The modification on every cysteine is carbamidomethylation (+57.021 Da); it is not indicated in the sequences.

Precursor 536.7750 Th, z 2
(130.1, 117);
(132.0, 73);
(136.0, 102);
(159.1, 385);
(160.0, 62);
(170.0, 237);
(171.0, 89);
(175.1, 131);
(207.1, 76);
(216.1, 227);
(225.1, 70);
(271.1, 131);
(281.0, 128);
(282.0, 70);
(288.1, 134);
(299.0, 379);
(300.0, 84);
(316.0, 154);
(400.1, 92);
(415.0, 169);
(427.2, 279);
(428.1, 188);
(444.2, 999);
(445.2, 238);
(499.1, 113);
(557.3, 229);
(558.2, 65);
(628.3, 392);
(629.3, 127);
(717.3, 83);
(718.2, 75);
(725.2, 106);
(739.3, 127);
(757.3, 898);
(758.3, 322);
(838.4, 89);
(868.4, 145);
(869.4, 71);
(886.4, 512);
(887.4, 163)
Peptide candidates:
1) WEEAIPATR [99%]
Mods: none
Elemental formula: C48H73N13O15
Calculated mass: 1071.5349 Da
Precursor error: +0.5 ppm
Matched intensity: 58%
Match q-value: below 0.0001
Protein: 5-methyltetrahydropteroyltriglutamate--homocysteine methyltransferase (metE, Q117R7)
Protein positions: 724-732
Residues whose order the peaks leave open: P6-T8
Assigned peaks: 175.1 -> y1 | 444.2 -> y4 | 557.3 -> y5 | 628.3 -> y6 | 757.3 -> y7 | 886.4 -> y8 | 316.0 -> b2 | 629.3 -> b5 | 739.3 -> y7-H2O | 868.4 -> y8-H2O | 288.1 -> a2 | 427.2 -> b3-H2O or y4-NH3 | 558.2 -> y5 13C | 758.3 -> y7 13C | 887.4 -> y8 13C

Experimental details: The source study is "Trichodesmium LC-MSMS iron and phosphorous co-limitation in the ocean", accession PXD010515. Biological source: Trichodesmium erythraeum IMS101. Recorded for this sample: strain: IMS101. The peptides come from proteins digested with trypsin. Acquisition instrument: Orbitrap Fusion. Fragment masses are of low resolution, good to about 0.5 m/z.